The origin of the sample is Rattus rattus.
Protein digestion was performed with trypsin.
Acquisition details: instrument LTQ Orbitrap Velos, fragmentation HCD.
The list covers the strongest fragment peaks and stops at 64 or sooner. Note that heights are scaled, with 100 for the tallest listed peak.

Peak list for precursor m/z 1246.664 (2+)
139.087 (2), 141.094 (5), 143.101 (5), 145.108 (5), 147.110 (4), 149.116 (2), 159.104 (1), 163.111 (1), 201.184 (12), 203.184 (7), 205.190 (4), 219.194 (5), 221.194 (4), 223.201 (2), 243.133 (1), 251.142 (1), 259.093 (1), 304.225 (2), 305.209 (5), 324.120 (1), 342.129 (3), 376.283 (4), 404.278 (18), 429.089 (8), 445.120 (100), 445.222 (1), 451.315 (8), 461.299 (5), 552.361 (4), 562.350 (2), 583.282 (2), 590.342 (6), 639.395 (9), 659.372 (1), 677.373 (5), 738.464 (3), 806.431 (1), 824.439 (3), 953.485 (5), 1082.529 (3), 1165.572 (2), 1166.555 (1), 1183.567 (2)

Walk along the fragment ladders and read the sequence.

Precursor at m/z 1246.664 and 2+, hence neutral mass 2491.313 Da.

y series, C-terminal residue first, counted from water plus a proton (19.018):
y1 451.315: +432.297 = K(+304.21)
y2 552.361: +101.046 = T
y3 639.395: +87.034 = S
y4 738.464: +99.069 = V
From the end of the y ladder to the whole peptide (MH+): 1753.86 = a gap, left open

Take a proton (1.007) as the start and read the b series from the N-terminus:
b1 404.278: +403.271 = V with the terminal +304.21
b2 461.299: +57.021 = G
b3 590.342: +129.043 = E
b4 677.373: +87.031 = S
b5 824.439: +147.066 = F
b6 953.485: +129.046 = E
b7 1082.529: +129.044 = E
b8 1183.567: +101.038 = T

From b 1183.567, y 738.464 and the neutral mass: 571.30 = a gap, left open

That gives [iTRAQ8plex]-VGESFEET<571.30>VSTK[iTRAQ8plex]; these steps do not settle the rest.

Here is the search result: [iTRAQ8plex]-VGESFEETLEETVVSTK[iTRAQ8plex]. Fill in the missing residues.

- LEETV: calculated 571.285, observed 571.30
Whole peptide: calculated 2491.315 Da, measured 2491.313.

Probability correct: 99%
Fragment ions: 305.209: cleaved tag; 376.283: a1; 404.278: b1; 451.315: y1; 461.299: b2; 552.361: y2; 562.350: a3; 590.342: b3; 639.395: y3; 659.372: b4-H2O; 677.373: b4; 738.464: y4; 806.431: b5-H2O; 824.439: b5; 953.485: b6; 1082.529: b7; 1165.572: b8-H2O; 1183.567: b8